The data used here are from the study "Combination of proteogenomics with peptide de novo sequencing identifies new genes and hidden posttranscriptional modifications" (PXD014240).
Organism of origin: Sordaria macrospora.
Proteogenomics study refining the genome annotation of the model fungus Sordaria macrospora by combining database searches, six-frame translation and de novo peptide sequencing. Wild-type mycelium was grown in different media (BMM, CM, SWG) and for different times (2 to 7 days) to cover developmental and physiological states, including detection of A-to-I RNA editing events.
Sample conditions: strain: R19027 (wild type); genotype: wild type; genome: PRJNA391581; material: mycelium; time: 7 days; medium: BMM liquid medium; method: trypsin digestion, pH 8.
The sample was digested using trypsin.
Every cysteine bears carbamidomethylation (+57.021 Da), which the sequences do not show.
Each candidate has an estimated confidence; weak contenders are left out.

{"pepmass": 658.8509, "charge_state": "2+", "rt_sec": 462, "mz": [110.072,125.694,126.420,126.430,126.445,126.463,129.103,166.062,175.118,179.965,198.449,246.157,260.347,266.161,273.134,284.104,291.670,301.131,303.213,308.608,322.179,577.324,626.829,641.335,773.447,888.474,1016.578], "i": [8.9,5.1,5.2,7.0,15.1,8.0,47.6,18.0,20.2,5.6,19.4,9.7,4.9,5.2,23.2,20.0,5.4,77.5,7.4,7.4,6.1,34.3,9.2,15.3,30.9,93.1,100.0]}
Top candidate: YHKDIVVSEAR
Conf.: 99%
Intensity explained: 67%
Backbone bonds with an ion: 6 of 10
Source protein: RFX-type winged-helix domain-containing protein (SMACR_06319, A0A8S8ZWJ4)
Protein positions: 528-538
Protein's organism: Sordaria macrospora
Matched peaks: y1 = 175.118 | y2 = 246.157 | y7 = 773.447 | y8 = 888.474 | y9 = 1016.578 | y10²⁺ = 577.324 | b2 = 301.131 | y6-NH3²⁺ = 322.179 | a2 = 273.134 | int(HK) = 266.161 | Imm-H = 110.072